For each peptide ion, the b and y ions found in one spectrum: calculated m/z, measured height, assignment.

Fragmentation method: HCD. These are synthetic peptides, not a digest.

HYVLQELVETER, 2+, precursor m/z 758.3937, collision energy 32
<peaks>
175.119[113] y1,
301.130[927] b2,
304.162[16] y2,
400.198[300] b3,
405.209[92] y3,
491.771[6] b8++,
502.256[4] y8++,
513.282[110] b4,
534.252[80] y4,
633.320[102] y5,
641.341[51] b5,
689.864[5] y11++,
746.404[172] y6,
770.383[56] b6,
875.447[226] y7,
883.467[49] b7,
982.536[29] b8,
1003.505[332] y8,
1111.578[16] b9,
1116.589[645] y9,
1215.658[999] y10,
1378.721[417] y11
</peaks>

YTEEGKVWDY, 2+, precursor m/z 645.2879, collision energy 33
<peaks>
182.081[999] y1,
265.118[945] b2,
297.108[648] y2,
394.161[113] b3,
483.187[193] y3,
523.203[103] b4,
554.751[26] b9++,
580.225[67] b5,
708.320[143] b6,
710.351[130] y5,
767.372[598] y6,
807.388[355] b7,
896.415[438] y7,
993.468[80] b8,
1025.457[379] y8,
1108.495[140] b9,
1126.505[250] y9
</peaks>

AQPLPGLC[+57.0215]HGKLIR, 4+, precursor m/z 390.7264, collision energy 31
<peaks>
175.119[123] y1,
200.103[249] b2,
288.203[37] y2,
297.156[23] b3,
362.235[87] y6++,
384.222[233] y10+++,
401.287[65] y3,
410.240[24] b4,
442.250[175] y7++,
498.792[86] y8++,
527.303[357] y9++,
529.382[42] y4,
564.314[6] b6,
575.829[999] y10++,
586.404[255] y5,
632.371[38] y11++,
723.462[204] y6,
883.493[105] y7,
996.577[16] y8,
1053.599[49] y9
</peaks>

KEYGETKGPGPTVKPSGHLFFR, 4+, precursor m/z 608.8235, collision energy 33
<peaks>
175.119[630] y1,
211.108[27] b3++,
258.145[121] b2,
322.187[124] y2,
360.203[171] y5++,
388.714[71] y6++,
421.208[66] b3,
432.230[71] y7++,
447.222[44] b8++,
462.594[88] y12+++,
469.256[291] y3,
478.230[32] b4,
480.756[553] y8++,
481.602[27] y13+++,
495.748[26] b9++,
513.953[109] y14+++,
523.947[30] b15+++,
524.259[33] b10++,
532.960[104] y15+++,
544.804[222] y9++,
575.658[63] y16+++,
582.340[362] y4,
607.272[46] b5,
617.651[63] b18+++,
655.346[64] b19+++,
671.362[126] y19+++,
693.388[161] y12++,
704.369[74] b20+++,
708.320[97] b6,
719.399[120] y5,
721.899[176] y13++,
725.716[258] y20+++,
768.731[81] y21+++,
770.425[224] y14++,
776.420[122] y6,
798.936[448] y15++,
836.415[92] b7,
862.983[54] y16++,
863.452[247] y7,
893.436[47] b8,
913.507[67] y17++,
960.505[999] y8,
1006.539[47] y19++,
1088.600[159] y9
</peaks>

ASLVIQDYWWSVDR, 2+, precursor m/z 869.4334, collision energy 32
<peaks>
159.076[75] b2,
175.119[445] y1,
272.160[999] b3,
290.146[157] y2,
371.229[750] b4,
389.214[98] y3,
476.246[499] y4,
484.313[88] b5,
612.372[13] b6,
627.781[13] y9++,
662.326[463] y5,
684.323[7] y10++,
727.398[18] b7,
848.405[400] y6,
890.462[11] b8,
1011.468[552] y7,
1076.541[8] b9,
1126.495[615] y8,
1254.554[905] y9,
1349.652[27] b11,
1367.638[994] y10,
1448.721[4] b12,
1466.706[171] y11,
1579.790[13] y12
</peaks>